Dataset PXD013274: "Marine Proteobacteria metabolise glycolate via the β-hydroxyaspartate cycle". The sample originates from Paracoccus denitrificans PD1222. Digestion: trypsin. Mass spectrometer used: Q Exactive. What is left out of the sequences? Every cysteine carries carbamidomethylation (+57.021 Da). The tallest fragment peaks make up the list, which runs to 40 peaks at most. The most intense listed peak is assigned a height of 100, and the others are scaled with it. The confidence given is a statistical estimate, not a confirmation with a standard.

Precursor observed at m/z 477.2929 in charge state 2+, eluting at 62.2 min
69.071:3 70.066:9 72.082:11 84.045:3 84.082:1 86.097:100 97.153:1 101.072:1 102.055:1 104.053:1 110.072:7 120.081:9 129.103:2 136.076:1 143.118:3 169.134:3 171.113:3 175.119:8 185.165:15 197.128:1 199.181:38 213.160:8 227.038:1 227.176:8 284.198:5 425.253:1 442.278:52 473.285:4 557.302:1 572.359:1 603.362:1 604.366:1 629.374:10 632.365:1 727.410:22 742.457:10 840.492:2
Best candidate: IIGIDPGLR
Reliability: confident, 99%
Alternatives: none
Mods: none
Elemental formula: C43H76N12O12
Theoretical neutral mass: 952.5706 Da
Matched intensity: 72%
Protein: Crossover junction endodeoxyribonuclease RuvC (ruvC, A1AZW4)
Neutral mass: 952.571 Da
Stretches of unproven order: P6-L8
What each peak is:
  175.119 y1+
  442.278 y4+
  557.302 y5+
  727.410 y7+
  840.492 y8+
  227.176 b2+
  284.198 b3+
  425.253 y4-NH3+
  199.181 a2+
  143.118 internal-IG-CO
  171.113 internal-IG
  70.066 imm(P)
  86.097 imm(L/I)